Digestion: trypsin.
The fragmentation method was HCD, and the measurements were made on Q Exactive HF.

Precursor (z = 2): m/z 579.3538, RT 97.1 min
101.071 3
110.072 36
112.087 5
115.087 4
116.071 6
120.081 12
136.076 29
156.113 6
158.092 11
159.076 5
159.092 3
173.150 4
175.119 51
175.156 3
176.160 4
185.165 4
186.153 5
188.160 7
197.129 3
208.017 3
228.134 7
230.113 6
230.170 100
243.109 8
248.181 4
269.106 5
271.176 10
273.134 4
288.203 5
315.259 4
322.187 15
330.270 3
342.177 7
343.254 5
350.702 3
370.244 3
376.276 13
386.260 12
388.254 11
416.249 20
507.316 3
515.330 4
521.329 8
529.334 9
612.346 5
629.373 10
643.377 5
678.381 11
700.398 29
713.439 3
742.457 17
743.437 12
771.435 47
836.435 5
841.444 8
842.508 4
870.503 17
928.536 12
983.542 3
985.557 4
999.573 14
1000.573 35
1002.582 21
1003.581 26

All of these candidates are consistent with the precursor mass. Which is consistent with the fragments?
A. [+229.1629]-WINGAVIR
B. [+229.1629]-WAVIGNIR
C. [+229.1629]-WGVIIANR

Chosen: A ([+229.1629]-WINGAVIR).

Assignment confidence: 99%
Labelled peaks: 112.09 -> imm. R-NH3; 158.09 -> y1-NH3; 159.09 -> imm. W; 175.12 -> y1; 228.13 -> internal GAV; 230.17 -> cleaved tag; 243.11 -> internal NGA; 271.18 -> y2-NH3; 288.20 -> y2; 342.18 -> internal NGAV; 370.24 -> y3-NH3; 388.25 -> a1; 416.25 -> b1; 515.33 -> y5; 529.33 -> b2; 612.35 -> y6-NH3; 629.37 -> y6; 643.38 -> b3; 700.40 -> b4; 742.46 -> y7; 743.44 -> a5; 771.44 -> b5; 842.51 -> a6; 870.50 -> b6